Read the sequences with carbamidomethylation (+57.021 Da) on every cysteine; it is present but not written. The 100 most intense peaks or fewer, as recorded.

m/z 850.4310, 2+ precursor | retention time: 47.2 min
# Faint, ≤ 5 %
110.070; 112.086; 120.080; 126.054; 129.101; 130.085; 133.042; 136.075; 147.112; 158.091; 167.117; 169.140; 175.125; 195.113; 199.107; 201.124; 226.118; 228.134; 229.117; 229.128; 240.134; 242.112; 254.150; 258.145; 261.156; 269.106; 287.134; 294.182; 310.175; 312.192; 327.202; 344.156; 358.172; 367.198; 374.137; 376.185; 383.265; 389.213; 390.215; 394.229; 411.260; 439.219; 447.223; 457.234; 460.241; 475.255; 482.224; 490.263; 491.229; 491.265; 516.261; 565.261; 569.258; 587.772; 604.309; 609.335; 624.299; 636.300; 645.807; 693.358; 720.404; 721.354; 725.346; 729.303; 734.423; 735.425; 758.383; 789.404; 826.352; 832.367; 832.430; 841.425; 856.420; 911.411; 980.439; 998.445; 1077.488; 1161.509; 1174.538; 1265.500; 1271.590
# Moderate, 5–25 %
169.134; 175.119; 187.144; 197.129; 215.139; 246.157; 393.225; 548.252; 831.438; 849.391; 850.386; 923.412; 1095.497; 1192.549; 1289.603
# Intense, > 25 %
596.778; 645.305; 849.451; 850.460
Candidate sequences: {"TIPVPPPSGEGVSN[Deamidated]GYK": "very strong"}
Modified residues: deamidation on N14
Molecular formula: C76H118N18O26
Monoisotopic mass: 1698.8465 Da
Matched intensity: 39%
Backbone bonds with an ion: 13 of 16
Identified fragments: [(147.112, "y1 +K"), (310.175, "y2 +Y"), (367.198, "y3 +G"), (482.224, "y4 +N[Deamidated]"), (569.258, "y5 +S"), (725.346, "y7 +GV"), (911.411, "y9 +GE"), (998.445, "y10 +S"), (1095.497, "y11 +P"), (548.252, "y11^2"), (1192.549, "y12 +P"), (596.778, "y12^2"), (1289.603, "y13 +P"), (645.305, "y13^2"), (215.139, "b2 +TI"), (312.192, "b3 +P"), (411.260, "b4 +V"), (129.101, "y1-18"), (130.085, "y1-17"), (980.439, "y10-18"), (1077.488, "y11-18"), (1174.538, "y12-18"), (587.772, "y12-18^2"), (1271.590, "y13-18"), (636.300, "y13-18^2"), (197.129, "b2-18"), (294.182, "b3-18"), (187.144, "a2"), (383.265, "a4"), (841.425, "precursor-18^2"), (167.117, "internal PP-28"), (195.113, "internal PP"), (242.112, "internal PSG"), (565.261, "internal PPPSGE"), (136.075, "imm(Y)"), (645.807, "y13^2 iso1")]

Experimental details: Species sampled: Homo sapiens. Conditions of this sample: clinical group: histologically normal; time: adult; material: frontal cortex; extract: basic reversed-phase peptide fractionation; method: basic reversed-phase fractionation, LTQ Orbitrap Elite; fraction: 24. For these spectra the fragmentation method was HCD.